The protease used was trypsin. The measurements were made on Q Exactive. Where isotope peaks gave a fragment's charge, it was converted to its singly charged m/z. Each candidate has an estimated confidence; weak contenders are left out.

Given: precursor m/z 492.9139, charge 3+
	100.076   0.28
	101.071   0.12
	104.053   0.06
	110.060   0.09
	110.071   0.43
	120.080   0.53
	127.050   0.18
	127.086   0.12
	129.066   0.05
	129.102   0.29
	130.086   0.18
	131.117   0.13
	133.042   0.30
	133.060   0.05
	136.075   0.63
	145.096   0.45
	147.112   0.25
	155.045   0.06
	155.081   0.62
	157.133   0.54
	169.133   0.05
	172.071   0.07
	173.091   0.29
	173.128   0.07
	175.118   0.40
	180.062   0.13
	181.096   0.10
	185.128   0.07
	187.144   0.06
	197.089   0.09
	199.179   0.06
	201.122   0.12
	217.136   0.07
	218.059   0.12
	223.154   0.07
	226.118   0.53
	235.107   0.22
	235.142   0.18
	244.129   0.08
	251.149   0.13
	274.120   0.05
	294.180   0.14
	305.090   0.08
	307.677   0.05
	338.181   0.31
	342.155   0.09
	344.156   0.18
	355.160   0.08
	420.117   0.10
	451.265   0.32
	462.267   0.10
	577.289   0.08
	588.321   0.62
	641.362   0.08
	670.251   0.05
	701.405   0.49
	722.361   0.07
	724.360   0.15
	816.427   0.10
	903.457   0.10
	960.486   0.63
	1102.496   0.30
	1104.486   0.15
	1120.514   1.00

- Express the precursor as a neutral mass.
  It comes to 1475.720 Da, via (m/z − 1.00728) × 3.

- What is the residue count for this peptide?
  It contains 13 residues.

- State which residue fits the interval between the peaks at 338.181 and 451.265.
  The peaks are 113.084 apart, matching leucine or isoleucine (L/I) with residue mass 113.084.

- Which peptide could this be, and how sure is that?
  #1 ATAIC(+57.02)GSDLHLYR: 0.99

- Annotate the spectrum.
  110.071,imm(H)
133.042,imm(C(cam))
136.075,imm(Y)
145.096,a2+
155.081,b2-H2O+
157.133,internal-AI-CO
173.091,b2+
175.118,y1+
185.128,internal-AI
218.059,internal-C(+57.02)G
223.154,internal-LH-CO
226.118,b3-H2O+
244.129,b3+
251.149,internal-LH
274.120,internal-IC(+57.02)
305.090,internal-C(+57.02)GS
338.181,y2+
420.117,internal-C(+57.02)GSD
451.265,y3+
588.321,y4+
701.405,y5+
816.427,y6+
903.457,y7+
960.486,y8+
1102.496,y9-H2O+
1120.514,y9+

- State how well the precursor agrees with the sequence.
  The theoretical m/z is 492.9136, which gives an error of +0.5 ppm.

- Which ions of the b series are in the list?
  b2 and b3.